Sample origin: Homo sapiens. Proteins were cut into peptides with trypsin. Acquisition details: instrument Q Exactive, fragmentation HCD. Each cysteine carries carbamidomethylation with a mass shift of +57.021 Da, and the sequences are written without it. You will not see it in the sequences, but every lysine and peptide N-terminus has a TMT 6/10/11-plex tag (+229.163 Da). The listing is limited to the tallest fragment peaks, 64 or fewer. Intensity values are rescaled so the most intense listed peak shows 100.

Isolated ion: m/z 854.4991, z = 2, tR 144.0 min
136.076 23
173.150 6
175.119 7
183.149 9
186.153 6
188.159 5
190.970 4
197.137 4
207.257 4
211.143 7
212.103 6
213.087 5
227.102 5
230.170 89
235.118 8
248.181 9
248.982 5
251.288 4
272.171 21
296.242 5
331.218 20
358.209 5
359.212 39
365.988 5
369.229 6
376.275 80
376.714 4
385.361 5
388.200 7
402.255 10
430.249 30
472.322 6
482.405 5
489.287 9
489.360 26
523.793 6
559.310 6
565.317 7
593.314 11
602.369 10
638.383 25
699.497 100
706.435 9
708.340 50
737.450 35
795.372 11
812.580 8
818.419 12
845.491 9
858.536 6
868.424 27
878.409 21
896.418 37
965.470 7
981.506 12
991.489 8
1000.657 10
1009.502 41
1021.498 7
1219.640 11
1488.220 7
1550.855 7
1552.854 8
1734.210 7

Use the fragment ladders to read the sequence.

Precursor m/z 854.4991, charge 2+, neutral mass 1706.984 Da.

y series (read from the C-terminus; start 19.018, water plus a proton):
y1 376.275: +357.257 = K(+229.16)
y2 489.360: +113.085 = L/I
y4 699.497: +210.137 = tentatively L/I + P, order unknown
y5 812.580: +113.083 = L/I
y7 1000.657: +188.077 = tentatively G + M, or S + T, order unknown
MH+ exceeds the last y ion by 707.33, corresponding to a gap, left open

b fragments, read from the N-terminus, starting with one proton (1.007):
b1 359.212: +358.205 = E with the terminal +229.16
b2 430.249: +71.037 = A
b3 593.314: +163.065 = Y
b4 708.340: +115.026 = D
b5 795.372: +87.032 = S
b6 896.418: +101.046 = T
b7 1009.502: +113.084 = L/I
b9 1219.640: +210.138 = tentatively L/I + P, order unknown
Going from the last b ion to the whole peptide (MH+ minus water): 470.34 = tentatively K(+229.16) + L/I, order unknown

Combined: EAYDSTL{210.138}LK. These steps give only the mass of each gap. Read L as L or I.

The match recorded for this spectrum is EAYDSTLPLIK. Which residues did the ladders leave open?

The gap of 210.138 is PL, calculated 210.137.
Its calculated mass is 1706.986 Da, and the precursor gives 1706.984.

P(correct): 0.99
Fragment annotation: 136.076 [Y immonium], 183.149 [LP-CO internal], 211.143 [LP internal], 230.170 [cleaved tag], 331.218 [a1], 359.212 [b1], 376.275 [y1], 402.255 [a2], 430.249 [b2], 489.360 [y2], 565.317 [a3], 593.314 [b3], 699.497 [y4], 708.340 [b4], 795.372 [b5], 812.580 [y5], 845.491 [p-H2O^2], 868.424 [a6], 878.409 [b6-H2O], 896.418 [b6], 981.506 [a7], 991.489 [b7-H2O], 1000.657 [y7], 1009.502 [b7], 1219.640 [b9]